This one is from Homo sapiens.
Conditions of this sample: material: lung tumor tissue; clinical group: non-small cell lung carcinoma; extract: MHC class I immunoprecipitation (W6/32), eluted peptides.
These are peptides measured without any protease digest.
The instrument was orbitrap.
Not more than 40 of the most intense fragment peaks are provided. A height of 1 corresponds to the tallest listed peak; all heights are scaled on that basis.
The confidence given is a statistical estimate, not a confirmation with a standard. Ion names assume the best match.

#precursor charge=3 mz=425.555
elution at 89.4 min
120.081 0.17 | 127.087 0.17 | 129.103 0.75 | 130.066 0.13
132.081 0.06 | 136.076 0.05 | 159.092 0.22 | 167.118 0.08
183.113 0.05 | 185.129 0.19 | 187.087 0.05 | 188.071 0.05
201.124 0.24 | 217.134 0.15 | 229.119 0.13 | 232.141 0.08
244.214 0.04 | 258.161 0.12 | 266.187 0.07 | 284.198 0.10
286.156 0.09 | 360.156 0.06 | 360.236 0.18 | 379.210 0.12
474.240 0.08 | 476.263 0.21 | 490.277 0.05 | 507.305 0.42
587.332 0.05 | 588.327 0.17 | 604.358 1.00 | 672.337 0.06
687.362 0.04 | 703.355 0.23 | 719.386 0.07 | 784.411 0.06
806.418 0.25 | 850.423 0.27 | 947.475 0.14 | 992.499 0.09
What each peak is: 588.327 is y(4), 703.355 is y(5) +D, 850.423 is y(6) +F, 947.475 is y(7) +P, 474.240 is y(7)++, 229.119 is b(2) +VE, 286.156 is y(4)-NH3++, 201.124 is a(2), 360.156 is int. PFD, 120.081 is immonium F, 136.076 is immonium Y
Plausible peptides:
* VEVPFDLHRY (confidence 99%)
Theoretical neutral mass: 1273.6455 Da | Bond coverage: 5 of 9 | Order not fixed by the main ion series: V1-E2, L7-Y10